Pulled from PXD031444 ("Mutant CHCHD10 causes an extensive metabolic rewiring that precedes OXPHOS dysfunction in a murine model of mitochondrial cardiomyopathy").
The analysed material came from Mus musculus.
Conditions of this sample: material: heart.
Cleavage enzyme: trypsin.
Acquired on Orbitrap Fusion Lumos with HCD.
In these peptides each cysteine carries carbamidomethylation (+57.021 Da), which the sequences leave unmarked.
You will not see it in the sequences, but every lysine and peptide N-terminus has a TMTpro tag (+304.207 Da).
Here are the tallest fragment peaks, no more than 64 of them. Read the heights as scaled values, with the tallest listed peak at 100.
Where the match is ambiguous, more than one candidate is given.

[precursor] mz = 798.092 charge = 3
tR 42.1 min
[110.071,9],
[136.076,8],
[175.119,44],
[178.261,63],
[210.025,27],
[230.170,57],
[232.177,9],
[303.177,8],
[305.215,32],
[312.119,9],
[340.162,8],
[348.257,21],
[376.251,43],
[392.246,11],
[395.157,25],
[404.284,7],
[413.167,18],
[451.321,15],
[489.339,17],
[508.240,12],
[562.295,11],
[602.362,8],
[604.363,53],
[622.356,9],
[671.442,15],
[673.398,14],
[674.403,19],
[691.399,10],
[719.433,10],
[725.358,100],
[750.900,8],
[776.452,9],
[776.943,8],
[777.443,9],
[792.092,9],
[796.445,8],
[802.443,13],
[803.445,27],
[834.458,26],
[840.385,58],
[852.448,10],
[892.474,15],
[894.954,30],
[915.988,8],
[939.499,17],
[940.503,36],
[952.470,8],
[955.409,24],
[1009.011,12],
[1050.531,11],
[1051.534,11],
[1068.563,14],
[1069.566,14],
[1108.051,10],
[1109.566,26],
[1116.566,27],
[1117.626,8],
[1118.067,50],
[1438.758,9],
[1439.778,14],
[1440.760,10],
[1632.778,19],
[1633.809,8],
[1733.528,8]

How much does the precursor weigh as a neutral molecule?
Using (m/z − 1.00728) × 3, the mass is 2391.254 Da.

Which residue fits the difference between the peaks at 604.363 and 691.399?
Taking the difference yields 87.036, in agreement with serine (S), residue mass 87.032.

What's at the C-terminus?
R (arginine).

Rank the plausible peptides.
- AIDSSNLKDDYSTAQR (prob. 0.99)

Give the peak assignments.
725.358 (y6) | 840.385 (y7) | 604.363 (b3) | 175.119 (y1) | 376.251 (b1) | 305.215 (intact tag) | 894.954 (y13++) | 1109.566 (b15++) | 834.458 (b10++) | 955.409 (y8) | 348.257 (a1) | 489.339 (b2) | 892.474 (b6) | 1009.011 (y15++) | 562.295 (y5) | 719.433 (b8++) | 691.399 (b4) | 776.452 (internal LKDD) | 777.443 (b9++ iso1) | 792.092 (precursor-H2O+++) | 136.076 (Y immonium) | 750.900 (y10++) | 952.470 (y14++) | 776.943 (b9++) | 915.988 (b11++) | 303.177 (y2)

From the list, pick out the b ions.
b1, b2, b3, b4, b6, b8, b9, b10, b11 and b15.

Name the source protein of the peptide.
PCI domain-containing protein 2 (Pcid2, Q8BFV2), residues 194 to 209.